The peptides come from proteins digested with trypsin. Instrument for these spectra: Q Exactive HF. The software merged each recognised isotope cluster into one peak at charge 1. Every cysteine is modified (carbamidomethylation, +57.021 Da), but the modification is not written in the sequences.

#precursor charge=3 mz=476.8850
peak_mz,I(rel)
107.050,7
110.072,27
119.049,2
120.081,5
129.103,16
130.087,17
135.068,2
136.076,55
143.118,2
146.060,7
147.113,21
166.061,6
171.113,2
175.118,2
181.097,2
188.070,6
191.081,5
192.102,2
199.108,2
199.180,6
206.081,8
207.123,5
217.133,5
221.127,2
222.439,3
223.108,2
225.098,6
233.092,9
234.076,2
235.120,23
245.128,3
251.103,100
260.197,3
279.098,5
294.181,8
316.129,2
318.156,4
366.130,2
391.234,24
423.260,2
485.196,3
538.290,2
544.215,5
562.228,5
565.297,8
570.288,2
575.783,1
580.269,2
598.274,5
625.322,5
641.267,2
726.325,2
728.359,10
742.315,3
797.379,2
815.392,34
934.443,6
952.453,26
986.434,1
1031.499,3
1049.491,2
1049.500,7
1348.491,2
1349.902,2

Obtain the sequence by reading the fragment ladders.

Precursor m/z = 476.8850, charge = 3+, neutral mass = 1427.633 Da.

y ions: C-terminus first, starting mass water plus a proton (19.018):
y1 147.113: +128.095 = K
y2 294.181: +147.068 = F
y3 391.234: +97.053 = P
y5 565.297: +174.063 = a mass that would fit S + S
y6 728.359: +163.062 = Y
y7 815.392: +87.033 = S
y8 952.453: +137.061 = H
y9 1049.500: +97.047 = P
Interval from the last y ion to the full peptide (MH+): 379.14 = an unresolved gap

What the steps support is [379.14 Da]PHSY[174.063 Da]PFK; they leave the rest open.

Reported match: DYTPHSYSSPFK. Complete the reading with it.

379.14: DYT, 379.138 by calculation
174.063: SS, 174.064 by calculation
Whole peptide: calculated 1427.636 Da, measured 1427.633.

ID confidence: very strong
Peak labels:
m/z 110.072: H immonium
m/z 120.081: F immonium
m/z 129.103: y(1)-H2O
m/z 130.087: y(1)-NH3
m/z 136.076: Y immonium
m/z 147.113: y(1)
m/z 171.113: internal TP-CO
m/z 181.097: internal TP-H2O
m/z 199.108: internal TP
m/z 207.123: internal PH-CO
m/z 217.133: internal PF-CO
m/z 225.098: internal HS
m/z 235.120: internal PH
m/z 245.128: internal PF
m/z 251.103: a(2)
m/z 279.098: b(2)
m/z 294.181: y(2)
m/z 391.234: y(3)
m/z 565.297: y(5)
m/z 575.783: y(10)++
m/z 728.359: y(6)
m/z 797.379: y(7)-H2O
m/z 815.392: y(7)
m/z 934.443: y(8)-H2O
m/z 952.453: y(8)
m/z 1031.499: y(9)-H2O
m/z 1049.500: y(9)